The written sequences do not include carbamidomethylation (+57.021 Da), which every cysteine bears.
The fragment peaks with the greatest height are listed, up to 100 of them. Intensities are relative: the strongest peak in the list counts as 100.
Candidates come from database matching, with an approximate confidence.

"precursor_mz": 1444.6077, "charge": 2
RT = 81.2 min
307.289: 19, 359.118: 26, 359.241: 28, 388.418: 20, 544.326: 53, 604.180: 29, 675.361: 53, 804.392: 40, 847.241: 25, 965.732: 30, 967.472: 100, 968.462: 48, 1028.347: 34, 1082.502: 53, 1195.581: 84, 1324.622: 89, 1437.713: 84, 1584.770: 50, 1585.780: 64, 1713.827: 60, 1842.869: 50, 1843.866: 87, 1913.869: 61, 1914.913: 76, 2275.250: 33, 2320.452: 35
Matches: {"NEDEDDEQAEEFLELDYEMGQAIR": "very strong, 99%"}
Modified residues: none
Chemical formula: C120H178N30O51S
Monoisotopic mass: 2887.1978 Da
Precursor error: +1.1 ppm
Share of listed intensity explained: 76%
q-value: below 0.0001
Order not shown by the fragments: N1-D3, E4-Q8, G20-Q21, A22-R24
Identified fragments: y(3) (359.241), y(5) (544.326), y(6) (675.361), y(7) (804.392), y(8) (967.472), y(9) (1082.502), y(10) (1195.581), y(11) (1324.622), y(12) (1437.713), y(13) (1584.770), y(14) (1713.827), y(15) (1842.869), y(16) (1913.869), b(3) (359.118), b(9)-H2O (1028.347), y(13) iso1 (1585.780), y(15) iso1 (1843.866)

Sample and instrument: The sample was digested using trypsin. Fragmentation used: HCD.